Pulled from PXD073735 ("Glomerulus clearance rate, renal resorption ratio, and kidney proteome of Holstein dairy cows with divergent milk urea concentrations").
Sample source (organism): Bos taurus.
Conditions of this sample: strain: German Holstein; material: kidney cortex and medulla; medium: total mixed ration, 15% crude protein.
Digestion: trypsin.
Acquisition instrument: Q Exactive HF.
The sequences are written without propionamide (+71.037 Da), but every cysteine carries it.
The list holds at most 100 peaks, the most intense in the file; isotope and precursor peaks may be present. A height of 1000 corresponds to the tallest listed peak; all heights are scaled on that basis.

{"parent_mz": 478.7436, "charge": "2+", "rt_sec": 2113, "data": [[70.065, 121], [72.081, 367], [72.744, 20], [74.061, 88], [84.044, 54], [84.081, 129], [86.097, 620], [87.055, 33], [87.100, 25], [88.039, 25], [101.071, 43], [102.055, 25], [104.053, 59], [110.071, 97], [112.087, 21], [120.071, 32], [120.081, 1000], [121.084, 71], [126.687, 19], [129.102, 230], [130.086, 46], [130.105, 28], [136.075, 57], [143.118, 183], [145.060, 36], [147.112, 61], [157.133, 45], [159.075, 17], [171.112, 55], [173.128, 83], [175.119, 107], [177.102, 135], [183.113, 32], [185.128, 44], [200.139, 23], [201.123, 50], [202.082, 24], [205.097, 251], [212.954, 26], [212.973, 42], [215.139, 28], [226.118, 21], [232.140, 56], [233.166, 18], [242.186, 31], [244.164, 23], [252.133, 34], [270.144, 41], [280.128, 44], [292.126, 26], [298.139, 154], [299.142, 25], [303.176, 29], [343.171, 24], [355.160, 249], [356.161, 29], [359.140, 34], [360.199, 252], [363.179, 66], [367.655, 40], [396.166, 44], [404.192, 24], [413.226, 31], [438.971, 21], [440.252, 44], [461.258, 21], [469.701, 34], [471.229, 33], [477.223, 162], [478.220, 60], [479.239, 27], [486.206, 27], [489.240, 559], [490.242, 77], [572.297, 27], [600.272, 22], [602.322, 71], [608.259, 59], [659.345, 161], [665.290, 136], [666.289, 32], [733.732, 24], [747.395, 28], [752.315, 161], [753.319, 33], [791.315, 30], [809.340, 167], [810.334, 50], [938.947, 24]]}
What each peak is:
175.12	y1 +R
303.18	y3 +GA
360.20	y4 +G
489.24	y5 +E
602.32	y6 +I
659.35	y7 +G
298.14	b3 +[Gln->pyro-Glu]-QSV
355.16	b4 +G
343.17	y4-NH3
471.23	y5-H2O
280.13	b3-H2O
84.04	a1
270.14	a3
72.08	imm(V)
86.10	imm(L/I)
101.07	imm(Q)
102.06	imm(E)
112.09	imm(R-NH3)
87.10	imm(L/I) M+1
299.14	b3 M+1
356.16	b4 M+1
490.24	y5 M+1
Call: [Gln->pyro-Glu]-QSVGIEGGAR
How sure: 99%
Modified residues: cyclisation to pyroglutamate on the N-terminus; Formula: C39H65N13O15; Intensity explained: 38%; Bond coverage: 6 of 9; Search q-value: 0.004; Observed mass: 955.473 Da
Probably co-isolated: FGSGMNMGR, 2+, precursor 478.71. Ions: b2 205.10, y2 232.14, b3 292.13, y3 363.18, y4 477.22, y5 608.26, y7 752.32, y8 809.34